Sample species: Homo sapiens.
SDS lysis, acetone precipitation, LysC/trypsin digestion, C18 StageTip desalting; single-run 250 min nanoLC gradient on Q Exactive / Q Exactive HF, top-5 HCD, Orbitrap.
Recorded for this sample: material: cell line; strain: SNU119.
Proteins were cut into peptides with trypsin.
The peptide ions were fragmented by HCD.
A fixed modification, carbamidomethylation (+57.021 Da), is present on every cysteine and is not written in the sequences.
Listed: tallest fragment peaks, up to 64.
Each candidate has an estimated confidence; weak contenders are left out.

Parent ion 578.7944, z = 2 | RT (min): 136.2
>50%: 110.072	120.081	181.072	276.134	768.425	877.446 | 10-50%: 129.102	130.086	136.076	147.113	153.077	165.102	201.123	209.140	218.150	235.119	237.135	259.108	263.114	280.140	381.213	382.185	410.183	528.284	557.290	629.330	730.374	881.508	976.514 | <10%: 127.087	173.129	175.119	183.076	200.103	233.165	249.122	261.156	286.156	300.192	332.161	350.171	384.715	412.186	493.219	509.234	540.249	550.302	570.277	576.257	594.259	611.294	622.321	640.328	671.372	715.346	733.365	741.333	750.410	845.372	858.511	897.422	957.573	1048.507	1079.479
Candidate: (+43.01)-HVFTTFYAK, secure
Mods: carbamylation on the N-terminus
Elemental formula: C56H77N13O14
Error: +2.6 ppm
Matched intensity: 56%
Protein: Transmembrane protein 70, mitochondrial (TMEM70, Q9BUB7)
Residues: 207-215
Protein's organism: Homo sapiens
Neutral mass: 1155.574 Da
Order taken from the database: none
What each peak is:
147.113,y1
218.150,y2
381.213,y3
528.284,y4
629.330,y5
730.374,y6
877.446,y7
976.514,y8
181.072,b1
280.140,b2
129.102,y1-H2O
130.086,y1-NH3
201.123,y2-NH3
611.294,b5-H2O
153.077,a1
570.277,precursor-NH3^2+
249.122,internal FT
332.161,internal FTT-H2O
350.171,internal FTT
412.186,internal TFY
110.072,imm(H)
120.081,imm(F)
136.076,imm(Y)